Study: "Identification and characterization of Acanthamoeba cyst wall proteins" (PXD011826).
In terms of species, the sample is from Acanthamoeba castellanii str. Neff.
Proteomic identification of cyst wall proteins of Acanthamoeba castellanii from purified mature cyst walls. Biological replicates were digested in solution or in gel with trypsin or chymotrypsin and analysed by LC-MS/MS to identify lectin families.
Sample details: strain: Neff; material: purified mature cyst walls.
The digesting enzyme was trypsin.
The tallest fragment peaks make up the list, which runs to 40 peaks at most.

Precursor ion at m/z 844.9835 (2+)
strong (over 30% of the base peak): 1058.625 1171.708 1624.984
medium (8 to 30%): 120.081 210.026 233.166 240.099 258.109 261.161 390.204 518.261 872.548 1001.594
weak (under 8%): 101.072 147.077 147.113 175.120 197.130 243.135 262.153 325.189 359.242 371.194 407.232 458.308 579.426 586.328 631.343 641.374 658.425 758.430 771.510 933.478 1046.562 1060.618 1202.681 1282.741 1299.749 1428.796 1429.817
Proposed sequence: FLEQIGETLTVVALR (confident)
PTMs: none
Elemental formula: C77H129N19O23
Measured neutral mass: 1687.952 Da
Residues whose order the peaks leave open: F1-L2, T10-V11, A13-L14
Peak assignments:
Q immonium 101.072
F immonium 120.081
y1 175.120
a2 233.166
internal EQ-H2O 240.099
internal LE 243.135
internal EQ 258.109
b2 261.161
y3 359.242
internal LEQ 371.194
b3 390.204
y4 458.308
b4 518.261
b5 631.343
y12-H2O(2+) 641.374
y6 658.425
y7 771.510
y8 872.548
y9 1001.594
y10 1058.625
y11 1171.708
y12-NH3 1282.741
y12 1299.749
y13 1428.796